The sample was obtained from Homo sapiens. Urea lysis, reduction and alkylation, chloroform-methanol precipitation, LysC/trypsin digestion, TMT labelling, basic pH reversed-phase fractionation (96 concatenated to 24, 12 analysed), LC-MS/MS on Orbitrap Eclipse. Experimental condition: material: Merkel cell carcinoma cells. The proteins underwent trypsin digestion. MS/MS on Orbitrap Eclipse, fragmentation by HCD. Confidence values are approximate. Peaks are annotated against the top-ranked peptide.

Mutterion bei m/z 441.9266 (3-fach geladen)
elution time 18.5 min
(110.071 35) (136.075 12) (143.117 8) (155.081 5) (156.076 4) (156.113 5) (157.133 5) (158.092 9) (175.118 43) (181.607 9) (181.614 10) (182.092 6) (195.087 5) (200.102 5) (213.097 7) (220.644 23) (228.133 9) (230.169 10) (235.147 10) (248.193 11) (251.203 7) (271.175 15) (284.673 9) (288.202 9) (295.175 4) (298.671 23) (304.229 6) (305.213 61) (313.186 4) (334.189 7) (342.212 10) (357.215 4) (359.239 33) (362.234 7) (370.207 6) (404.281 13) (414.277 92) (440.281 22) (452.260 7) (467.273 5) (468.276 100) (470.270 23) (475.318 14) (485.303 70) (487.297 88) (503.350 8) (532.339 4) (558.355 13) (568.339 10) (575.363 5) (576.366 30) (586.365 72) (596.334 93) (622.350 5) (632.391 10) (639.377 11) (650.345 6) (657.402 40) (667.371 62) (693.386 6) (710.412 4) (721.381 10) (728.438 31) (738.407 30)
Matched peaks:
136.075,Y immonium
158.092,y1-NH3
175.118,y1
200.102,internal-QA
228.133,internal-VQ
271.175,y2-NH3
288.202,y2
305.213,tag ion
313.186,internal-QAL
342.212,y3-NH3
359.239,y3
370.207,internal-QAAV
440.281,a1
468.276,b1
470.270,y4-NH3
487.297,y4
568.339,a2
586.365,y5
596.334,b2
639.377,a3
650.345,b3-NH3
657.402,y6
667.371,b3
710.412,a4
721.381,b4-NH3
728.438,y7
738.407,b4
Shortlist:
1. [TMTpro]-YQAAVQALR 99%
Modifications: a TMTpro tag on the N-terminus
Theoretical neutral mass: 1322.7631 Da
Precursor mass error: -3.9 ppm
Matched intensity: 62%
Cleavages seen: 8 of 8
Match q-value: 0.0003
Protein: Serine hydroxymethyltransferase, cytosolic (SHMT1, P34896)
Residues: 457-465
Order not fixed by the main ion series: none